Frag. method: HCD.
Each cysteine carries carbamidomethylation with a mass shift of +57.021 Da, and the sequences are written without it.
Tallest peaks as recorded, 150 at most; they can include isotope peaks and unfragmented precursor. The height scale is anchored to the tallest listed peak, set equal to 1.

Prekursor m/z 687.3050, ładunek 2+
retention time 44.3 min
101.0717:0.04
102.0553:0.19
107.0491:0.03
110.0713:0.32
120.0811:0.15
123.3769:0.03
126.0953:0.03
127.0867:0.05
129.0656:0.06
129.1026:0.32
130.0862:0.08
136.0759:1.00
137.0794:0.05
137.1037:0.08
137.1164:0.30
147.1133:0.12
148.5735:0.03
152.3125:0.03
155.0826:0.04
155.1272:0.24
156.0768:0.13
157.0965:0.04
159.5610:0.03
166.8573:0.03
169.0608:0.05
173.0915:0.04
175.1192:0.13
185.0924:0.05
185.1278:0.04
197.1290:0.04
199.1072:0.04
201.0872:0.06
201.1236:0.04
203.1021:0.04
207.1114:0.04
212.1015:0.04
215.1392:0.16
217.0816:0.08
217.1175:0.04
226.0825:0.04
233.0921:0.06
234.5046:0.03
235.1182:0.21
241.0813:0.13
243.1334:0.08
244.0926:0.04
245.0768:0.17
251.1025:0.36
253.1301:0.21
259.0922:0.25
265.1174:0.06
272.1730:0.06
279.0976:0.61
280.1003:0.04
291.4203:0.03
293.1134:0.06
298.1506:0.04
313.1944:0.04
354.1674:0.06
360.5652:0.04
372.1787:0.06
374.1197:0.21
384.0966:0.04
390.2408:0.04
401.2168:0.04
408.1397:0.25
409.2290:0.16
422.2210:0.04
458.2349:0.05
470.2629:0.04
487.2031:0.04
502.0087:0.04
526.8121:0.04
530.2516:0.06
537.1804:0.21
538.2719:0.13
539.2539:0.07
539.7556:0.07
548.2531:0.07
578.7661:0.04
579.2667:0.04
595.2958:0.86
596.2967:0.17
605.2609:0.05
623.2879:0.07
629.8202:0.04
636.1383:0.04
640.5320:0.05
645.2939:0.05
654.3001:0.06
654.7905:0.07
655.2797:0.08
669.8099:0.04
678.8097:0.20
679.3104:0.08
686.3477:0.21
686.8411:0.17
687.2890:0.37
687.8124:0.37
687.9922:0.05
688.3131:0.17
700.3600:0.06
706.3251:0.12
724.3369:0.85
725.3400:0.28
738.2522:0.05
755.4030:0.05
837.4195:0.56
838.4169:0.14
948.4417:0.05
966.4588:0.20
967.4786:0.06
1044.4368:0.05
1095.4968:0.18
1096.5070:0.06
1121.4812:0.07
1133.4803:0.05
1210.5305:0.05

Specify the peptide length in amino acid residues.
11 amino acid residues.

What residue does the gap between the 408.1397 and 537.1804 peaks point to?
The peaks are 129.0407 apart, matching glutamate (E) with residue mass 129.0426.

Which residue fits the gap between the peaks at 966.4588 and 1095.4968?
That is a gap of 129.0380, so it matches glutamate (E) (residue mass 129.0426).

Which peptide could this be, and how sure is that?
YDEELEGERPH
Confidence in the match: very strong

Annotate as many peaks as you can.
ion	m/z
y1	156.0768
y2	253.1301
y3	409.2290
y4	538.2719
y5	595.2958
y5^2	298.1506
y6	724.3369
y7	837.4195
y8	966.4588
y9	1095.4968
y9^2	548.2531
y10	1210.5305
b2	279.0976
b3	408.1397
b4	537.1804
b9	1121.4812
y2-18	235.1182
y6-18	706.3251
y8-18	948.4417
y9-18^2	539.2539
a2	251.1025
int(EL-28)	215.1392
int(DE-28)	217.0816
int(EE-18)	241.0813
int(EL)	243.1334
int(DE)	245.0768
int(EE)	259.0922
int(EEL-18)	354.1674
int(EEL)	372.1787
int(DEE)	374.1197
int(DEEL)	487.2031
imm E	102.0553
imm H	110.0713
imm Y	136.0759
imm Y iso1	137.0794
b2 iso1	280.1003
y9-18^2 iso1	539.7556
y5 iso1	596.2967
y6 iso1	725.3400
y7 iso1	838.4169
y9 iso1	1096.5070

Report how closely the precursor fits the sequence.
The calculated m/z is 687.3020, so the error is +4.3 ppm.

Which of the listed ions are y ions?
y1, y2, y3, y4, y5, y6, y7, y8, y9 and y10.